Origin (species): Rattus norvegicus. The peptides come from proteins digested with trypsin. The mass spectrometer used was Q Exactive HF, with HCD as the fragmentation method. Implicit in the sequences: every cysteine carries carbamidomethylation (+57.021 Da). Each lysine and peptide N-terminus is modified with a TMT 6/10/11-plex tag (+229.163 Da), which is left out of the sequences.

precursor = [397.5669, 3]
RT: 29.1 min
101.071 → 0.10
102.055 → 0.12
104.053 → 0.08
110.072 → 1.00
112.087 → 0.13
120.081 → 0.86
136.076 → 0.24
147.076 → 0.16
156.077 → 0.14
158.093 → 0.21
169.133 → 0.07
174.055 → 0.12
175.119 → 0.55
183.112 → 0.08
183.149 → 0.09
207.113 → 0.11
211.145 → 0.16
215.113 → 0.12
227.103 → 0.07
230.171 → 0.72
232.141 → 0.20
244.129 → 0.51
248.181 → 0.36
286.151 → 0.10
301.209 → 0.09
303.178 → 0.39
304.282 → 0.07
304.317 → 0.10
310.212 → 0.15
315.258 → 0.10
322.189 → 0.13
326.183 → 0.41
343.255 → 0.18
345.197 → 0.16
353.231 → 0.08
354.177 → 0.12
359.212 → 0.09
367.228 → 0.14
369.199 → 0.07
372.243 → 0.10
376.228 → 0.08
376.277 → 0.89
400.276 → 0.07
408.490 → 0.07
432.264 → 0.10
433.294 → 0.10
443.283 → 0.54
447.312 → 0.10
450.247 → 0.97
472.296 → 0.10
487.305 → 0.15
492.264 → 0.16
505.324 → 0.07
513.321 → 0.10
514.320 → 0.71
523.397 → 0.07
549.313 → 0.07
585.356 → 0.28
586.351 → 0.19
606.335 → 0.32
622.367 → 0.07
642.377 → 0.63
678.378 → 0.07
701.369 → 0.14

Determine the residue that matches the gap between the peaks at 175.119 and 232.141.
That is a gap of 57.022, so it matches glycine (G) (residue mass 57.021).

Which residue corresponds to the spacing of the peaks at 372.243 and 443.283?
They sit 71.040 apart, and that matches alanine (A) (residue mass 71.037).

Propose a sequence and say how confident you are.
AAAAAGVFAGR [0.99]

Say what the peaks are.
112.087: imm(R-NH3)
120.081: imm(F)
158.093: y1-NH3
175.119: y1
215.113: y2-NH3
230.171: intact tag
232.141: y2
286.151: y3-NH3
301.209: b1
303.178: y3
372.243: b2
443.283: b3
450.247: y4
514.320: b4
549.313: y5
585.356: b5
606.335: y6
642.377: b6

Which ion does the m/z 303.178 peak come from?
For m/z 303.178, the assignment is y3: the last 3 residues (AGR), charge 1+.

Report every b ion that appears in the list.
b1, b2, b3, b4, b5 and b6.

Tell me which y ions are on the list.
y1, y2, y3, y4, y5 and y6.

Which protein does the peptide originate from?
Solute carrier family 15 member 4 (Slc15a4, O09014), residues 14 to 24.